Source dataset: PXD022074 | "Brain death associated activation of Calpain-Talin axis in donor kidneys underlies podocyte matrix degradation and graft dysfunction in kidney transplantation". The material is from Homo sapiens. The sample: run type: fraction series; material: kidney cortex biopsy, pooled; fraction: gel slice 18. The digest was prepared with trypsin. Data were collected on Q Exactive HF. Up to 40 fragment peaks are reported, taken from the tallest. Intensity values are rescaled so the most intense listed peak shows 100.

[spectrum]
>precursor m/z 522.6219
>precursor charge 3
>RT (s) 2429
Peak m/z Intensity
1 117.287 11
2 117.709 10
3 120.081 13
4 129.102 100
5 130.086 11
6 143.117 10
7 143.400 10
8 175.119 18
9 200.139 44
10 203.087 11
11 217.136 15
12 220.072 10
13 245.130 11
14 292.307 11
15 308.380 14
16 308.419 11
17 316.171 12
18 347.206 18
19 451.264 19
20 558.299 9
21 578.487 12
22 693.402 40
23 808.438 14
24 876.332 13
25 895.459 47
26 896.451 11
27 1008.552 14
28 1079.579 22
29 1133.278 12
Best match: KNIMALSDGGKLYR (confidence 99%)
Chemical formula: C68H116N20O20S
Theoretical neutral mass: 1564.8395 Da
Precursor error: +2.8 ppm
Species: Homo sapiens
Precursor neutral mass: 1564.844 Da
Annotated peaks: 175.119: y1, 347.206: y6++, 451.264: y3, 558.299: b5, 693.402: y6, 808.438: y7, 895.459: y8, 1008.552: y9, 1079.579: y10